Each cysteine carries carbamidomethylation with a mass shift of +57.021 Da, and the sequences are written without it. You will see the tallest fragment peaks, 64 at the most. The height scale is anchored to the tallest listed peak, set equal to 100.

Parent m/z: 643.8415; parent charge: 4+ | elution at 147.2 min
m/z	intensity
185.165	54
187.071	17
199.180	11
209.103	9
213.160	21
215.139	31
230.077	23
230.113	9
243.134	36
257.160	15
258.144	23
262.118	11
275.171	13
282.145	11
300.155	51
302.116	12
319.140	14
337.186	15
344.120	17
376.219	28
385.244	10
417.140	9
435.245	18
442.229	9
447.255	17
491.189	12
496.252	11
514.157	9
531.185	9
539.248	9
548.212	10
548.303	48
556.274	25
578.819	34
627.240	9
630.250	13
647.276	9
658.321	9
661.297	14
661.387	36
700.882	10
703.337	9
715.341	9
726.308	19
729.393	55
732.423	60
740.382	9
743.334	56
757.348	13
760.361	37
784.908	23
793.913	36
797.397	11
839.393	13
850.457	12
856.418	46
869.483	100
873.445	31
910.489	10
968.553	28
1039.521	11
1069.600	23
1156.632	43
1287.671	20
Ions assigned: a2 = 185.165; int EG = 187.071; int HA = 209.103; b2 = 213.160; int IT = 215.139; int ND = 230.077; int TQ = 230.113; int IE = 243.134; y2-H2O = 257.160; y2-NH3 = 258.144; int NF = 262.118; y2 = 275.171; int IEG-H2O = 282.145; int IEG = 300.155; int NFG = 319.140; int NDN = 344.120; y3 = 376.219; y8²⁺ = 435.245; b4 = 442.229; y4 = 447.255; int NDNF = 491.189; b5-NH3 = 539.248; y5 = 548.303; b5 = 556.274; y11²⁺ = 578.819; y6 = 661.387; y13²⁺ = 700.882; b6 = 703.337; y14²⁺ = 729.393; y7 = 732.423; b7-NH3 = 743.334; b7 = 760.361; y15-H2O²⁺ = 784.908; y15²⁺ = 793.913; y16²⁺ = 850.457; b8-NH3 = 856.418; y8 = 869.483; b8 = 873.445; y9 = 968.553; y10 = 1069.600; y11 = 1156.632; y12 = 1287.671
Proposed sequence: VINDNFGIIEGLMSTVHAITATQK 99%
Modified residues: none; Elemental formula: C113H186N30O36S; Monoisotopic mass: 2571.3367 Da; Share of listed intensity explained: 83%; Bond coverage: 20 of 23; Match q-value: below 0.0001; Order not fixed by the main ion series: V1-I2, N3-D4, Q23-K24

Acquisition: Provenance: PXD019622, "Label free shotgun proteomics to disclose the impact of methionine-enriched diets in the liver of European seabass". The sample under study is from Dicentrarchus labrax. The sample: material: liver; time: 85 days of feeding. The peptides result from digestion with trypsin. The peptides were measured on Q Exactive.